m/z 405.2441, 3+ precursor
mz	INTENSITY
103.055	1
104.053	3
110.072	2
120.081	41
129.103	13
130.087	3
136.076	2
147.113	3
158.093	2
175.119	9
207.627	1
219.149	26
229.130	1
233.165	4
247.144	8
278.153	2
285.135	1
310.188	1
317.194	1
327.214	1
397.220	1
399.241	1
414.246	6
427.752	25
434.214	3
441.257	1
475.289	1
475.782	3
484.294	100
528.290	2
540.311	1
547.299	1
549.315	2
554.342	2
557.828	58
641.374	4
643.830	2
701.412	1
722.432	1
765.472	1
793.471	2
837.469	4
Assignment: VFIGRLNPAAR, probability 0.99
Modifications: none
Chemical formula: C55H92N18O13
Calculated mass: 1212.7091 Da
Error: +1.1 ppm
Matched intensity: 85%
Bonds covered: 9 of 10
Protein: Serine/arginine-rich splicing factor 5 (SRSF5, Q13243)
Location: 6-16
Precursor neutral mass: 1212.710 Da
Residues whose order the peaks leave open: none
Peak assignments: 175.12 y1 +R | 317.19 y3 +AA | 414.25 y4 +P | 207.63 y4++ | 528.29 y5 +N | 641.37 y6 +L | 399.24 y7++ +R | 427.75 y8++ +G | 484.29 y9++ +I | 557.83 y10++ +F | 247.14 b2 +VF | 158.09 y1-NH3 | 397.22 y4-NH3 | 837.47 y8-NH3 | 549.32 y10-NH3++ | 475.78 b9-H2O++ | 219.15 a2 | 327.21 internal IGR | 441.26 internal GRLN | 120.08 imm(F)

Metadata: Material from Homo sapiens was analysed. The sample: strain: K562; material: cytoplasmic fraction; extract: total protein; method: nanoLC-MS/MS Q Exactive Plus, data-dependent; fraction: unfractionated. Digestion protease: trypsin. Fragmentation | HCD.